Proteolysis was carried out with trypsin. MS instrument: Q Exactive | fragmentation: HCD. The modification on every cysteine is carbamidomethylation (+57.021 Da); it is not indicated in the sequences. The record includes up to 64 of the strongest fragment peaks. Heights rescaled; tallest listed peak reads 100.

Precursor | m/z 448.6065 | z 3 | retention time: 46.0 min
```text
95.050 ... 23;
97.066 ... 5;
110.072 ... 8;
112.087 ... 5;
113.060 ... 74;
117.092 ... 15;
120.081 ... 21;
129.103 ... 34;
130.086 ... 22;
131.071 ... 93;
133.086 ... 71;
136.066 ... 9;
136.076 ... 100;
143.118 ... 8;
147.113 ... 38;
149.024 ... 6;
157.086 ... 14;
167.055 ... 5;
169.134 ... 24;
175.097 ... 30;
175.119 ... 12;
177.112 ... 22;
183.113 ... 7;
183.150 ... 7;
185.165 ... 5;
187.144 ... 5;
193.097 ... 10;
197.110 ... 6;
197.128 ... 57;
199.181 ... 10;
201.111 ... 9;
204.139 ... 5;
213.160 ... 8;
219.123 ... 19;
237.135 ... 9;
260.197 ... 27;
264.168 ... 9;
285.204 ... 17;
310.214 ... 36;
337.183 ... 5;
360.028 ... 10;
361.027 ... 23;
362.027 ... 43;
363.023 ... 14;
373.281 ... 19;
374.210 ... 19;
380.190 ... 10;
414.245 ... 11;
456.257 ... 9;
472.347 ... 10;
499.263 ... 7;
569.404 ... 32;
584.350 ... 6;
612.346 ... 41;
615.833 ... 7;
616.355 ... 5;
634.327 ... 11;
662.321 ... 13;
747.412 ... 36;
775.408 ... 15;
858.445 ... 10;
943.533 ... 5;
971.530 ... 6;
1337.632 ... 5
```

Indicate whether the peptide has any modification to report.
No, none.

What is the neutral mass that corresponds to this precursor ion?
The neutral mass is 1342.798 Da, from (m/z − 1.00728) × 3.

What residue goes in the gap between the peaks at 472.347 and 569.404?
Between the peaks lies a gap of 97.057, matching proline (P), for which the residue mass is 97.053.

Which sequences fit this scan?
{"IGREVGYPVIIK": 0.99}

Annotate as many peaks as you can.
147.113: y_1, 260.197: y_2, 373.281: y_3, 187.144: y_3++, 472.347: y_4, 569.404: y_5, 285.204: y_5++, 456.257: b_4, 612.346: b_6, 775.408: b_7, 971.530: b_9, 129.103: y_1-H2O, 130.086: y_1-NH3, 143.118: a_2, 584.350: a_6, 747.412: a_7, 943.533: a_9, 310.214: int PVI, 112.087: immonium R-NH3, 136.076: immonium Y

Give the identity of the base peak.
The signal at m/z 136.076 corresponds to immonium Y, namely the immonium ion of tyrosine.

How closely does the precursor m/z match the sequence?
Calculated m/z: 448.6064; error: +0.3 ppm.

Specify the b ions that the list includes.
b4, b6, b7 and b9.